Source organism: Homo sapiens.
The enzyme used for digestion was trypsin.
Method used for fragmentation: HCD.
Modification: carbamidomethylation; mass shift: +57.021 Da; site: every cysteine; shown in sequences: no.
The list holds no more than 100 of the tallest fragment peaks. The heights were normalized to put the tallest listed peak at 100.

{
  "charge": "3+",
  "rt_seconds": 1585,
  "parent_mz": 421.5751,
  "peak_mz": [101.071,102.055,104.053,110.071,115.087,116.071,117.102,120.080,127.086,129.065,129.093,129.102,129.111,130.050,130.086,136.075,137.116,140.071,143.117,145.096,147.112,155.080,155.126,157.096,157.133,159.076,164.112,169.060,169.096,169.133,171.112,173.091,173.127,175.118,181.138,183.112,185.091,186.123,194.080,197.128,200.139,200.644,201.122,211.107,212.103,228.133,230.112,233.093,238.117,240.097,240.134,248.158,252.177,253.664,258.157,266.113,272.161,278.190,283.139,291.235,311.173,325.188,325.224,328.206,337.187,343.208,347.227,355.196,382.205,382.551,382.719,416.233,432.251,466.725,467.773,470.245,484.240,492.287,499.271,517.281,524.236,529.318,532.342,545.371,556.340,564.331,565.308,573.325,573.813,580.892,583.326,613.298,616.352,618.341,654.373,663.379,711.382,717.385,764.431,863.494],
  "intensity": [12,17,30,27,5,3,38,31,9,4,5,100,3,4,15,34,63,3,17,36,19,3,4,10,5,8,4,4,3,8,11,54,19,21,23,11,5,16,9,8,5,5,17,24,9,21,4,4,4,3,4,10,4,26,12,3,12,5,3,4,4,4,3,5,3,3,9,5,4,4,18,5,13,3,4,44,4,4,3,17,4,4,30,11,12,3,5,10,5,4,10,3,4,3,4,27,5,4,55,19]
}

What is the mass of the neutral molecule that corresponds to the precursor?
Computed: 1261.703 Da. Method: (m/z − 1.00728) × 3.

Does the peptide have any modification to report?
None to report.

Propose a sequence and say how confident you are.
* VQTAVTMGKVTK | 98%

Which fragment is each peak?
{"y1-H2O": 129.10, "y7": 764.43, "y5": 532.34, "M immonium": 104.05, "y6": 663.38, "b2-NH3": 211.11, "b2": 228.13, "y1": 147.11, "y8": 863.49, "y7^2": 382.72, "y1-NH3": 130.09, "y8^2": 432.25, "TAV internal": 272.16, "Q immonium": 101.07, "y2": 248.16, "y11-H2O^2": 573.33, "y3": 347.23, "MGKV internal": 416.23, "y11-NH3^2": 573.81, "a2": 200.14, "y9^2": 467.77, "b3-H2O": 311.17, "b4-H2O": 382.21, "b10-H2O^2": 499.27, "y2-NH3^2": 116.07}

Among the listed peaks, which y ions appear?
y1, y2, y3, y5, y6, y7, y8 and y9.